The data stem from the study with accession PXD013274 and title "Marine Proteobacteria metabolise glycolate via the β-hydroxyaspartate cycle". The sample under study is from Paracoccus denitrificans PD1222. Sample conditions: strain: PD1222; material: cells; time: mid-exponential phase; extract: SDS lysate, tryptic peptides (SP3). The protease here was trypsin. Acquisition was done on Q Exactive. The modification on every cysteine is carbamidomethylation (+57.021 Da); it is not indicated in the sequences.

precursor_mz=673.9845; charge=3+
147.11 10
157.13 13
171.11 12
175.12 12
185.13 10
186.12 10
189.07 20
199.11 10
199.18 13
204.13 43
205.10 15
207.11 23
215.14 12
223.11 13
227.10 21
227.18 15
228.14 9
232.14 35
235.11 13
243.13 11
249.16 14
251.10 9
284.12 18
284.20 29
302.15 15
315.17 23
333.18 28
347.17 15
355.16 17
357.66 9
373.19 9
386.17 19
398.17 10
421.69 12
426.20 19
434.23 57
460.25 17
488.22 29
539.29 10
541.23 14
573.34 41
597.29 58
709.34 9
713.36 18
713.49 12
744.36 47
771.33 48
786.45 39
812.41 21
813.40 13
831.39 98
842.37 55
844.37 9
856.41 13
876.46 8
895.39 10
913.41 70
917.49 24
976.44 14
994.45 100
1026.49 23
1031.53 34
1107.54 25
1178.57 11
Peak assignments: 147.11 y1+, 157.13 int. LA-CO, 171.11 int. GL, 185.13 int. LA, 186.12 y2-H2O+, 189.07 b2+, 199.11 int. PE-CO, 204.13 y2+, 207.11 int. SF-CO, 223.11 int. YS-CO, 227.10 int. PE, 235.11 int. SF, 251.10 int. YS, 284.12 int. ADP, 302.15 b3+, 315.17 y3-H2O+, 333.18 y3+, 355.16 int. PEGA, 373.19 b4+, 426.20 int. PEGAA, 434.23 y4+, 488.22 b5+, 597.29 y5+, 709.34 y13-H2O++, 744.36 y6+, 771.33 b8+, 831.39 y7+, 842.37 b9+, 895.39 b10-H2O+, 913.41 b10+, 976.44 y8-H2O+, 994.45 y8+, 1026.49 b11+, 1107.54 y9+, 1178.57 y10+
Likeliest peptide: MGLADPEGAALYSFYTEGK
Assignment confidence: 99%
Matched intensity: 66%
Protein: Pyridoxal-5'-phosphate-dependent enzyme, beta subunit (Pden_3861, A1B8T3)
Residues: 204-222
Organism: Paracoccus denitrificans
Precursor neutral mass: 2018.932 Da
Another precursor seems to contribute: FGLNMNVLIDGR, charge 2, m/z 674.86; its peaks: 175.12 y1+, 205.10 b2+, 232.14 y2+, 347.17 y3+, 460.25 y4+, 573.34 y5+, 786.45 y7+, 917.49 y8+, 1031.53 y9+